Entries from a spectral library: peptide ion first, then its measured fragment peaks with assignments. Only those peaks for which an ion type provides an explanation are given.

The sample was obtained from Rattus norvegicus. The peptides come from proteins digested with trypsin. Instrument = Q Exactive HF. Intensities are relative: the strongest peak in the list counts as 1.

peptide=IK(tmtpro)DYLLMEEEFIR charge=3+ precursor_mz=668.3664
120.081(0.10) F immonium; 136.076(0.63) Y immonium; 158.092(0.03) y1-NH3; 175.119(0.22) y1; 199.180(0.09) int(LL-CO);
217.137(0.08) int(LM-CO); 227.175(0.05) int(LL); 233.095(0.03) int(ME-CO); 241.082(0.03) int(EE-H2O); 245.132(0.02) int(LM);
249.160(0.11) int(YL-CO); 251.103(0.20) int(DY-CO); 259.092(0.04) int(EE); 261.090(0.05) int(ME); 271.175(0.04) y2-NH3;
277.155(0.06) int(YL); 279.098(0.11) int(DY); 288.203(0.04) y2; 305.214(0.23) whole tag; 388.134(0.03) int(EEE);
390.133(0.03) int(MEE); 390.235(0.03) int(YLL); 392.181(0.06) int(DYL); 412.745(0.04) b4 2+; 418.245(0.03) y3-NH3;
435.271(0.11) y3; 519.175(0.03) int(MEEE); 546.393(0.14) b2; 548.336(0.23) int(K(tmtpro)D); 564.314(0.16) y4;
661.420(0.84) b3; 675.345(0.04) y5-H2O; 693.356(0.31) y5; 711.399(0.26) int(K(tmtpro)DY); 796.488(0.30) a4;
804.387(0.08) y6-H2O; 822.398(0.57) y6; 824.483(0.45) b4; 909.573(0.14) a5; 937.567(0.21) b5;
953.439(1.00) y7; 1048.511(0.03) y8-H2O; 1050.651(0.02) b6; 1066.523(0.87) y8; 1179.606(0.26) y9;
1342.676(0.02) y10; 1457.705(0.03) y11
Conf.: firm, 99%